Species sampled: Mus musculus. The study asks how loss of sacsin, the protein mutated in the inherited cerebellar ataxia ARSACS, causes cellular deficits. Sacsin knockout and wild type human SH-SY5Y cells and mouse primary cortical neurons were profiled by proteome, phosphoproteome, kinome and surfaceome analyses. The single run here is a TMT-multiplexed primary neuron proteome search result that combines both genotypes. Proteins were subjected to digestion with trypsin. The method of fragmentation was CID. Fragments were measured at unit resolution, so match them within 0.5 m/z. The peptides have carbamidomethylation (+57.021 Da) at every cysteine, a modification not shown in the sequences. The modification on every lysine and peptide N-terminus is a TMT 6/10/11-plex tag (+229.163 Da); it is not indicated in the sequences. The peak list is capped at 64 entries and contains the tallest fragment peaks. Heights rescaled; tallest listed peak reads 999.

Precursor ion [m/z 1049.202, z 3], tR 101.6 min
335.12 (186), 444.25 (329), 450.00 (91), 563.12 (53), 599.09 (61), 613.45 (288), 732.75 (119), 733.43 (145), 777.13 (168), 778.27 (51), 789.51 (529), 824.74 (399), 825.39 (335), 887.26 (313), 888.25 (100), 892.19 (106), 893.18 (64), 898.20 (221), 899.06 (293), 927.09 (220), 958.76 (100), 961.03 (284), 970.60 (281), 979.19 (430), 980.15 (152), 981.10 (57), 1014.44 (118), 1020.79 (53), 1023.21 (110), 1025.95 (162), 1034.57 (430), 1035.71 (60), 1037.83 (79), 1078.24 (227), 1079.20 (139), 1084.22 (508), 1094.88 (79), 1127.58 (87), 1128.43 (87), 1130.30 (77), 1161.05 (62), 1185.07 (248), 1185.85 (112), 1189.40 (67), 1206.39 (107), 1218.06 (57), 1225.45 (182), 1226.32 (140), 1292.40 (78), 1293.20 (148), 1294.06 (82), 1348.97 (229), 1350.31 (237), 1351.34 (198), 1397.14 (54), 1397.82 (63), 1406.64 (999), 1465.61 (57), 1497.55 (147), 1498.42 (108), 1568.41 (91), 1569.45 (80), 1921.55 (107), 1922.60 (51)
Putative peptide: RMPGTDAPGIPAALAFGSQVSDTLLDCR (99%)
PTMs: only the fixed ones
Bond coverage: 16 of 27
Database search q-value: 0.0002
Protein's organism: Mus musculus
Observed mass: 3144.584 Da
Annotation: y2 = 335.12; y3 = 450.00; y4 = 563.12; y6 = 777.13; y7 = 892.19; y8 = 979.19; y9 = 1078.24; y10 = 1206.39; y12 = 1350.31; y13 = 1497.55; y14 = 1568.41; y18++ = 961.03; y21++ = 1094.88; y22++ = 1130.30; b6 = 887.26; b6++ = 444.25; b10 = 1225.45; b10++ = 613.45; b13++ = 732.75; b14++ = 789.51; b15++ = 824.74; b16++ = 898.20; b17++ = 927.09; b18++ = 970.60; b19++ = 1034.57; b20++ = 1084.22; b21++ = 1127.58; b22++ = 1185.07; b24++ = 1292.40; b25++ = 1348.97; b26++ = 1406.64; y10-NH3 = 1189.40; b26-H2O++ = 1397.14; b19-NH3++ or b19-H2O++ = 1025.95; y6 M+1 = 778.27; b6 M+1 = 888.25; y7 M+1 = 893.18; y8 M+1 = 980.15; y9 M+1 = 1079.20; b10 M+1 = 1226.32; y12 M+1 = 1351.34; y13 M+1 = 1498.42; y14 M+1 = 1569.45